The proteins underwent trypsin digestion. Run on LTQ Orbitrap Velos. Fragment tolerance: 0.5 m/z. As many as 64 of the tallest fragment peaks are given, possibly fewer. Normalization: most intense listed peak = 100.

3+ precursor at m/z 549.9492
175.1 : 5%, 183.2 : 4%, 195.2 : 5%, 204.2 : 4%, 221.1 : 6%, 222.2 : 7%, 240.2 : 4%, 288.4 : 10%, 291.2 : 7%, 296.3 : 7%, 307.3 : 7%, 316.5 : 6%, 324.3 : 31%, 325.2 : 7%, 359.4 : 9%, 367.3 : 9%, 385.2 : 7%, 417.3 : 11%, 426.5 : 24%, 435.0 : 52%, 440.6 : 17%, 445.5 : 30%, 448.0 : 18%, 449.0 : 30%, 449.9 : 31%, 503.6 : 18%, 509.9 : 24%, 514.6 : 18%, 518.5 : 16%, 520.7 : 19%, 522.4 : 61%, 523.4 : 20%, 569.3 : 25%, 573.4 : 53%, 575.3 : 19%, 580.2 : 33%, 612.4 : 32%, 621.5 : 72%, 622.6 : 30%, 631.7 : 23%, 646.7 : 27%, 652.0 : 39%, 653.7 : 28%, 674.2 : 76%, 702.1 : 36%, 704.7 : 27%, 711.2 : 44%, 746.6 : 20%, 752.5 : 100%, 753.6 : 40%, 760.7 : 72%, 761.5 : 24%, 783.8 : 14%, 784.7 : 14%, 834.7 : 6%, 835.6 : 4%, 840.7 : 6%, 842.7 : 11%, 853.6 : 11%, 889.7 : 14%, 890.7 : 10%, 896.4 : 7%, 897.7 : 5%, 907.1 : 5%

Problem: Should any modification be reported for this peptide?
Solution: No, none to report.

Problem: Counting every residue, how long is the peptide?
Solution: Residues: 13.

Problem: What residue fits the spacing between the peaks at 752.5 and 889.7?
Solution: The difference is 137.2, which corresponds to histidine (H), residue mass 137.1.

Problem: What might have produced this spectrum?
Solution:
1. KVETDWHMVYLAR	99%

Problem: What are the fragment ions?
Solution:
| m/z | ion |
|---|---|
| 175.1 | y1 |
| 359.4 | y3 or y8^3 |
| 445.5 | y7^2 |
| 449.0 | b7^2 |
| 514.6 | b8^2 |
| 522.4 | y4 |
| 523.4 | y4+i |
| 573.4 | b5 |
| 621.5 | y5 |
| 622.6 | y5+i |
| 646.7 | y10^2 |
| 702.1 | b11^2 |
| 711.2 | y11^2 |
| 752.5 | y6 |
| 753.6 | y6+i |
| 760.7 | y12^2 |
| 889.7 | y7 |
| 890.7 | y7+i |
| 896.4 | b7 |

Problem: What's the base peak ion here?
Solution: Ion: y6. m/z: 752.5. Corresponds to the last 6 residues (MVYLAR), charge 1+.

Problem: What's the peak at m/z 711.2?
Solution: m/z 711.2 = y11^2; the last 11 residues (ETDWHMVYLAR), charge 2+.

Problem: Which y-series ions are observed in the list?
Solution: y1, y4, y5, y6, y7, y10, y11 and y12.